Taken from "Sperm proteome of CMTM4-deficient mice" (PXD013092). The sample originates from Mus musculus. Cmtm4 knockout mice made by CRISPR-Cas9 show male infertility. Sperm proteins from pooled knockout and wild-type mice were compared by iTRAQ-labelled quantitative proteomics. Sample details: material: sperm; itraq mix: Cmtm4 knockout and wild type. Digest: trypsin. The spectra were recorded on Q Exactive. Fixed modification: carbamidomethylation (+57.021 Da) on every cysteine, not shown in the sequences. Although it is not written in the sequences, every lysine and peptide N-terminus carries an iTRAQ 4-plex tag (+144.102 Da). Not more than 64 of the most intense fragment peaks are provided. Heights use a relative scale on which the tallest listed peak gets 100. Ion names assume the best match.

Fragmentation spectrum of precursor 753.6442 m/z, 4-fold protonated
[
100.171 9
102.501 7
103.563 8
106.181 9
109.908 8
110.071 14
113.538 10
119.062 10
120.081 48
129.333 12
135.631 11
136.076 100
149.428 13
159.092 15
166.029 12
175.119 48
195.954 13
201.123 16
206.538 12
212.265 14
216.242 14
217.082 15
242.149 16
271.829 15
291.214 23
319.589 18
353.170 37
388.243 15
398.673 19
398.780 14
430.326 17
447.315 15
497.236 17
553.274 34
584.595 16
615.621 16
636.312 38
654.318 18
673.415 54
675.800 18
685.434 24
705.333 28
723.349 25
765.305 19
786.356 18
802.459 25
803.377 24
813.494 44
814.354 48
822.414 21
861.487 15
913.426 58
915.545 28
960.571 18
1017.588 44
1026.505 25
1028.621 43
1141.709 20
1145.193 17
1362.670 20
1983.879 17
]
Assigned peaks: imm(Y) (136.076); y1 (175.119); y2 (447.315); b4 (553.274); b5-18 (636.312); b5 (654.318); y4 (673.415); a6 (786.356); y5 (802.459); b6 (814.354); b7 (913.426); y6 (915.545); b8 (1026.505); y7 (1028.621); y8 (1141.709)
Peptide call: SSYATCVLVSEENTNAIIIEPEKR (very high, 99%)
Modified residues: only the fixed ones | Formula: C124[13C]6H215N33[15N]2O44S | Error: -1.6 ppm | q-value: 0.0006 | Observed mass: 3010.548 Da | Order taken from the database: S1-A4, V9-A16, P21-E22